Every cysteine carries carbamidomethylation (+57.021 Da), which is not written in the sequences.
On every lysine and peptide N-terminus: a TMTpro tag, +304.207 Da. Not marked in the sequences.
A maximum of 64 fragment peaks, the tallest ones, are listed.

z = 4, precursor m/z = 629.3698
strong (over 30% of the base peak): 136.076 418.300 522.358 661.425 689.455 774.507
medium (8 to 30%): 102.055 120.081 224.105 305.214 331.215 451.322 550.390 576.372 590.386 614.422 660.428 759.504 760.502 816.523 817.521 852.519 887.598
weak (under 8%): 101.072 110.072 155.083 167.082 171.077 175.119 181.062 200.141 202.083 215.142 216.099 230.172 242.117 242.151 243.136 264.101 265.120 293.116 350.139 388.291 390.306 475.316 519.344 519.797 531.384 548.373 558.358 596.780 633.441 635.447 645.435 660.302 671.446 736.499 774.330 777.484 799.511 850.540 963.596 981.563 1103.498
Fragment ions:
y1	451.322
y2	522.358
y3	635.447
y4	736.499
y5	850.540
b1	418.300
b2	475.316
b3	576.372
b4	689.455
b5	852.519
b6	981.563
b3-18	558.358
b4-18	671.446
a1	390.306
a3	548.373
GAS internal	216.099
YEG internal	350.139
imm(Q)	101.072
imm(E)	102.055
imm(Y)	136.076
whole tag	305.214
Peptide: IGTIYEGASNIQLNTIAK, confident, 99%
Mods: only the fixed ones
Mass error: +6.0 ppm
Cleavages seen: 11 of 17
From protein: Short/branched chain specific acyl-CoA dehydrogenase, mitochondrial (Acadsb, Q9DBL1)
Protein positions: 409-426
Species: Mus musculus
Precursor neutral mass: 2513.450 Da
Order taken from the database: G7-L13

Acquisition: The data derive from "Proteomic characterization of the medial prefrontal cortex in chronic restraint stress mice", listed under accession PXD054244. Sample source (organism): Mus musculus. Conditions of this sample: material: medial prefrontal cortex. The proteins underwent trypsin digestion. Instrument: Orbitrap Fusion Lumos.